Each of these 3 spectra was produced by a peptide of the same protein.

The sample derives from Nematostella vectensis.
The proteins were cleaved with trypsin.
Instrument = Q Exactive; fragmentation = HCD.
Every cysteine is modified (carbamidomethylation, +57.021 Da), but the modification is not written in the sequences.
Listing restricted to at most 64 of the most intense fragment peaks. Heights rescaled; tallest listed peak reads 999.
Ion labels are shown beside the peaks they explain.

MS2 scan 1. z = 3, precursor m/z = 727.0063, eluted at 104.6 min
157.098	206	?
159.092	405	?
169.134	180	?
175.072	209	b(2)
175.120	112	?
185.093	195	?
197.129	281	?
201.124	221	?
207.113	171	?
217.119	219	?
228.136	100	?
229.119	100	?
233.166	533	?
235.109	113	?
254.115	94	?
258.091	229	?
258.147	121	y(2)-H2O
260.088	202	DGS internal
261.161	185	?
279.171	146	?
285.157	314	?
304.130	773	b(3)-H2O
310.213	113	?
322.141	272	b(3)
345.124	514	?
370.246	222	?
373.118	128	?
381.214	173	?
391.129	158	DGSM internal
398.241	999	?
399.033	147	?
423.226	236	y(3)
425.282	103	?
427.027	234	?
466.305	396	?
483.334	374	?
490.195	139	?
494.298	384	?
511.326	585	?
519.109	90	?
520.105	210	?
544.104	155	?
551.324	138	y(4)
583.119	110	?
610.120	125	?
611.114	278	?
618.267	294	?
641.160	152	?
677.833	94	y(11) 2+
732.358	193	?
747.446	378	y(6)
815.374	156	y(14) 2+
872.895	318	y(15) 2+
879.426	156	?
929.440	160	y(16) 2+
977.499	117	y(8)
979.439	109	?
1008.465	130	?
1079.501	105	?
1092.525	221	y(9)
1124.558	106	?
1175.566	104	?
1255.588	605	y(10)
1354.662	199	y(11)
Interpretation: SSFIDGSMVYDDDPVKFEK (99%)

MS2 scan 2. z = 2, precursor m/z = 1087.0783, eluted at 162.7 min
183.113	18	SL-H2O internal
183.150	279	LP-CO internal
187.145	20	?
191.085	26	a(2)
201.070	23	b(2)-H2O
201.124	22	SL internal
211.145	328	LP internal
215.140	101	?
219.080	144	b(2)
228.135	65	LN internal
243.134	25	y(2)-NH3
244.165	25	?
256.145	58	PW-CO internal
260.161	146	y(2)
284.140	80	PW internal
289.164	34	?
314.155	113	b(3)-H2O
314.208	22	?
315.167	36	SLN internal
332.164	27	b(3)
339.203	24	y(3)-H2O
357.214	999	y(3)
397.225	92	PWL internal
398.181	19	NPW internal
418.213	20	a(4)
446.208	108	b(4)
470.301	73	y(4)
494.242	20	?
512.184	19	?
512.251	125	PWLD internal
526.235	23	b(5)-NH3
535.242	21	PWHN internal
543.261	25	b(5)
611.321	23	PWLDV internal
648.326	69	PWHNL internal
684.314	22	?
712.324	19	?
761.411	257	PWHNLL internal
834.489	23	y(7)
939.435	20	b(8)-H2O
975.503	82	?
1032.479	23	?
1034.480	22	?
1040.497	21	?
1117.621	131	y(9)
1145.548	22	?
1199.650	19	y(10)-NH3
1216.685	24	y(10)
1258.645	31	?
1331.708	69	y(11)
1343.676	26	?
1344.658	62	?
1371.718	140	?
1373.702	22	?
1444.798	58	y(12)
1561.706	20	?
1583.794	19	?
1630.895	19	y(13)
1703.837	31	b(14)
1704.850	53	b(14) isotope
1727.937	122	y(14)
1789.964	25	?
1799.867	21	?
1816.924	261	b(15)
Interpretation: MSLNPWLDVPWHNLLPLQ (99%)

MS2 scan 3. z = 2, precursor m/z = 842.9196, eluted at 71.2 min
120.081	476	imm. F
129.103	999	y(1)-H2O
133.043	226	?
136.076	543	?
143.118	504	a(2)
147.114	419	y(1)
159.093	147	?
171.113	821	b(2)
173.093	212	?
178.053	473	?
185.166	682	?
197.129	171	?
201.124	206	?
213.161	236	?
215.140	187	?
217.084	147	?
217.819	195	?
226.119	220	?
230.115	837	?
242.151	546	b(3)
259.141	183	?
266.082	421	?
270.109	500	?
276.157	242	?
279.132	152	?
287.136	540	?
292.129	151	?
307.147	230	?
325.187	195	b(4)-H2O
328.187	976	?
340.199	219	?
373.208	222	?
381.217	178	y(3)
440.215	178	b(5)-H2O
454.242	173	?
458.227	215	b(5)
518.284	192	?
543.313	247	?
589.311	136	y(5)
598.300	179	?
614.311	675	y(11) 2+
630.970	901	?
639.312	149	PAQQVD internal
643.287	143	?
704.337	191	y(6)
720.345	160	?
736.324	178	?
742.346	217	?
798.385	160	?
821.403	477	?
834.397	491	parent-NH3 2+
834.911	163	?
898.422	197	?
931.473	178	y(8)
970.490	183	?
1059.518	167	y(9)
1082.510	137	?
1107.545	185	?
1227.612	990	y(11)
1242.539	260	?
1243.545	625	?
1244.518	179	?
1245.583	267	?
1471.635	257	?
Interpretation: GLATDPAQQVDAHFSK (90%)

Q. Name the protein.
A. Uncharacterized protein (NEMVEDRAFT_v1g142064, A7T1P5).

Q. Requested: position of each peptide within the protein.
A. SSFIDGSMVYDDDPVKFEK (151-169), GLATDPAQQVDAHFSK (365-380), MSLNPWLDVPWHNLLPLQ (549-566).

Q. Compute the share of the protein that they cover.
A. 53 of its 566 residues (9%).